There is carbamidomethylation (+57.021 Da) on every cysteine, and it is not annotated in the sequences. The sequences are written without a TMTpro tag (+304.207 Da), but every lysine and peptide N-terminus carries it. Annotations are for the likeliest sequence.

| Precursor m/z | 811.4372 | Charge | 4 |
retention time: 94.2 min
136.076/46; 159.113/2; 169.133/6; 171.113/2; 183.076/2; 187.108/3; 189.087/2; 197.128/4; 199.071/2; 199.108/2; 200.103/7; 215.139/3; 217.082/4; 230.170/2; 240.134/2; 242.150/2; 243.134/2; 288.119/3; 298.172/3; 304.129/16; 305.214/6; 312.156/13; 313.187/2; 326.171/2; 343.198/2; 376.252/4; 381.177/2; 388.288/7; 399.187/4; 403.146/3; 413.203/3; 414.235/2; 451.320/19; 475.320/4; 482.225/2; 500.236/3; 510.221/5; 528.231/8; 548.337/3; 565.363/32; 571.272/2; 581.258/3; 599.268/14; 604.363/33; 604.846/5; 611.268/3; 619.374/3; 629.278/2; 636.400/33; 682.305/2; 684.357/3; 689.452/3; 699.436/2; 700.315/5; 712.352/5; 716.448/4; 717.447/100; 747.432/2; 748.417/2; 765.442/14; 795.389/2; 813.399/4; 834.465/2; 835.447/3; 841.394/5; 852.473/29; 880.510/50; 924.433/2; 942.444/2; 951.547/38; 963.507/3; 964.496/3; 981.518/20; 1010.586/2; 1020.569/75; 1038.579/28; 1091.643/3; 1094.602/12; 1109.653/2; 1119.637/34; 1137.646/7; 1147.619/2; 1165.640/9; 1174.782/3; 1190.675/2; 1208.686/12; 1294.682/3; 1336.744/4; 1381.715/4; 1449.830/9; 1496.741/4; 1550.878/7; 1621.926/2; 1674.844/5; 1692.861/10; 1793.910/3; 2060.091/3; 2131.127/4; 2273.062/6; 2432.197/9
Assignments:
immonium Y: 136.076
internal-SV-CO: 159.113
internal-PV-CO: 169.133
internal-VA: 171.113
internal-SV: 187.108
internal-SE-CO: 189.087
internal-PV: 197.128
internal-SE-H2O: 199.071
internal-TP: 199.108
internal-AQ: 200.103
internal-LT: 215.139
internal-SE: 217.082
internal-QL: 242.150
internal-EI: 243.134
internal-SEA: 288.119
intact tag: 305.214
internal-PVD: 312.156
internal-AQL: 313.187
internal-QLT: 343.198
b1: 376.252
internal-PVDS: 399.187
internal-DSEA: 403.146
internal-TPVD: 413.203
internal-AQLT: 414.235
y1: 451.320
b2: 475.320
internal-PVDSE: 528.231
y2-NH3: 548.337
y2: 565.363
internal-PVDSEA: 599.268
b3: 604.363
y3-NH3: 619.374
y3: 636.400
a4: 689.452
b4-H2O: 699.436
b4: 717.447
y4-H2O: 747.432
y4-NH3: 748.417
y4: 765.442
y5-H2O: 834.465
y5-NH3: 835.447
y5: 852.473
b5: 880.510
b6: 951.547
y6-H2O: 963.507
y6-NH3: 964.496
y6: 981.518
a7: 1010.586
b7-H2O: 1020.569
b7: 1038.579
y7: 1094.602
a8: 1109.653
b8-H2O: 1119.637
b8: 1137.646
y8-H2O: 1147.619
y8: 1165.640
b9-H2O: 1190.675
b9: 1208.686
y9: 1294.682
b10: 1336.744
y10: 1381.715
b11: 1449.830
y11: 1496.741
b12: 1550.878
y13-H2O: 1674.844
y13: 1692.861
y14: 1793.910
b17-H2O: 2060.091
b18-H2O: 2131.127
Assignment: AVEIYASVAQLTPVDSEALESEANK (firm, 99%)
PTMs: only the fixed ones
Precursor error: -0.6 ppm
Cleavages seen: 23 of 24
Residues the ladder does not order: P13-V14

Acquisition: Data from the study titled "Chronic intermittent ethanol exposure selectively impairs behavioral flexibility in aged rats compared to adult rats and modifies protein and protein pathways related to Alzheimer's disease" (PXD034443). The sample derives from Rattus norvegicus. Sample conditions: material: hippocampus; time: aged (70 weeks old at start); tmt mix: ethanol gavage and water gavage rats; fraction: 24. Cleaved with trypsin. These spectra were measured on Q Exactive HF.